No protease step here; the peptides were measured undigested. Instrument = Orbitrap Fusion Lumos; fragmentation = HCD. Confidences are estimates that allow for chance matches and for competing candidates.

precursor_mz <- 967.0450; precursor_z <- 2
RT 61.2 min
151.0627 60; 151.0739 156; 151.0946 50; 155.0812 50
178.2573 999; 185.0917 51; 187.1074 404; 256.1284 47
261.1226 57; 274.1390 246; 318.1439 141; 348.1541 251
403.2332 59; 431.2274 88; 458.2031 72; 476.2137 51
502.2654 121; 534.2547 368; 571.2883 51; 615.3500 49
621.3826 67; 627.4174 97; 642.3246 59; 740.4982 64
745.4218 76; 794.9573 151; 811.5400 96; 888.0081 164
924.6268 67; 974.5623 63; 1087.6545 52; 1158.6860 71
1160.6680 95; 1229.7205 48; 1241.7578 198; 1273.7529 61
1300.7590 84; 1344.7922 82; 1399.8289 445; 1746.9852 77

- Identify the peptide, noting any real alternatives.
  SAPGYLAITKKVAVPYSPA 0.99

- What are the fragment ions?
  internal-PG 155.0812
internal-SP 185.0917
y2 187.1074
b3 256.1284
internal-PY 261.1226
y3 274.1390
internal-PGY 318.1439
internal-PYS 348.1541
internal-PGYL 431.2274
b5-H2O 458.2031
b5 476.2137
internal-PGYLA 502.2654
y5 534.2547
b6-H2O 571.2883
internal-PGYLAI 615.3500
b7-H2O 642.3246
y17²⁺ 888.0081
y11 1160.6680
b12 1229.7205
y12 1273.7529
b13 1300.7590
y13 1344.7922
b14 1399.8289
b17 1746.9852

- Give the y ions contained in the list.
  y2, y3, y5, y11, y12, y13 and y17.

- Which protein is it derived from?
  Carboxypeptidase E (CPE, P16870), residues 424 to 442.